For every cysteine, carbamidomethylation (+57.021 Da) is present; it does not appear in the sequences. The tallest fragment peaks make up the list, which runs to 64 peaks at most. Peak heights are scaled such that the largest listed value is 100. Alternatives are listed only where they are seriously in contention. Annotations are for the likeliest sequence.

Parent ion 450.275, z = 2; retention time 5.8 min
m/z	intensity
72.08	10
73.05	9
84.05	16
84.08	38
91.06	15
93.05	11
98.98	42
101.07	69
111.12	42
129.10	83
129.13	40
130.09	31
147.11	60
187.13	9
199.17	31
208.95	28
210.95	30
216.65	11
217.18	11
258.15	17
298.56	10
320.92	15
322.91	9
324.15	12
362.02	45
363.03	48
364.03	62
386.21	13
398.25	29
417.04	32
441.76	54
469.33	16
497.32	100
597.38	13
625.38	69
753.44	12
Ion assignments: 147.11 [y1 +K], 398.25 [b3 +RQL], 497.32 [b4 +V], 625.38 [b5 +Q], 753.44 [b6 +Q], 129.10 [y1-18], 130.09 [y1-17], 258.15 [y2-17], 386.21 [y3-17], 469.33 [a4], 441.76 [precursor-17^2], 72.08 [immonium V], 84.05 [immonium Q-17], 84.08 [immonium K-17], 101.07 [immonium Q]
Sequence: RQLVQQK
Confidence: 0.98
Modified residues: none
Calculated mass: 898.5348 Da
Matched intensity: 54%
Bond coverage: 4 of 6
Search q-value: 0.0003
Protein's organism: Frankia alni

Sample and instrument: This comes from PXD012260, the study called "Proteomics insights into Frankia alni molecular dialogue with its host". Material from Frankia alni ACN14a was analysed. The proteins had been digested by trypsin. Measured on Q Exactive.